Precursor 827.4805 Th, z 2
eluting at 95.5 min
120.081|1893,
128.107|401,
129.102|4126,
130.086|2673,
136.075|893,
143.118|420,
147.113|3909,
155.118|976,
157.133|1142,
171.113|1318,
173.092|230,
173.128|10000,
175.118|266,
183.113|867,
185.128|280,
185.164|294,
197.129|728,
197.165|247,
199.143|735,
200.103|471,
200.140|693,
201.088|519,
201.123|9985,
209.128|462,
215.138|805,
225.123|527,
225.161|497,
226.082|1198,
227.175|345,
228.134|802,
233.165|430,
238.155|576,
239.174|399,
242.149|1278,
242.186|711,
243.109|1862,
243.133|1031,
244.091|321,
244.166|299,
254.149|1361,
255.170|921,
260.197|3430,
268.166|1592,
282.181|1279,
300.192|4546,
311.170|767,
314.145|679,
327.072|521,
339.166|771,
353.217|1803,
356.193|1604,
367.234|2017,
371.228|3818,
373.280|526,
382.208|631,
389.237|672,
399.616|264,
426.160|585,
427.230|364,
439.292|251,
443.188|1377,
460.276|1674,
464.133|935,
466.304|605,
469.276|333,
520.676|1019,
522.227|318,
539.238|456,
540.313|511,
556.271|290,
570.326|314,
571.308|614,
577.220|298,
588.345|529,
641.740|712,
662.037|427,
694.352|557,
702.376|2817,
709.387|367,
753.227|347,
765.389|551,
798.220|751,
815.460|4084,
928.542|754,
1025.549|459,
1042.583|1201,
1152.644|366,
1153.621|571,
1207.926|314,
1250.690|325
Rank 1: TVVALQNILNQAEIK (very high, 99%)
PTMs: none; Monoisotopic mass: 1652.9461 Da; Precursor mass error: +0.2 ppm; Explained intensity: 73%; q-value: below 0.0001; Neutral mass: 1652.946 Da
Matched peaks:
* 129.10 = y1-18
* 130.09 = y1-17
* 143.12 = int(VA-28)
* 147.11 = y1
* 157.13 = int(AL-28)
* 171.11 = int(VA)
* 173.09 = int(AE-28)
* 173.13 = a2
* 183.11 = b2-18
* 185.13 = int(AL)
* 199.14 = int(VV)
* 200.10 = int(QA)
* 200.14 = int(NI-28)
* 201.09 = int(AE)
* 201.12 = b2
* 215.14 = int(EI-28)
* 225.12 = int(EI-18)
* 227.18 = int(IL)
* 228.13 = int(NI)
* 242.15 = int(LQ)
* 242.19 = y2-18
* 243.11 = int(QN)
* 243.13 = int(EI)
* 260.20 = y2
* 282.18 = b3-18
* 300.19 = b3
* 314.15 = int(NQA)
* 353.22 = b4-18
* 356.19 = int(LQN)
* 371.23 = b4
* 389.24 = y3
* 427.23 = int(ALQN)
* 443.19 = int(NQAE)
* 460.28 = y4
* 466.30 = b5-18
* 469.28 = int(LQNI)
* 570.33 = y5-18
* 571.31 = y5-17
* 702.38 = y6
* 709.39 = b7-17
* 815.46 = y7
* 928.54 = y8
* 1042.58 = y9
* 1152.64 = y10-18
* 1153.62 = y10-17

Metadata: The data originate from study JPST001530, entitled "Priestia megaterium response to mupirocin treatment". The sample was prepared from Priestia megaterium NBRC 15308 = ATCC 14581. Recorded for this sample: strain: NBRC 15308 (ATCC 14581). Proteins were subjected to digestion with trypsin. The measurements were made on Q Exactive.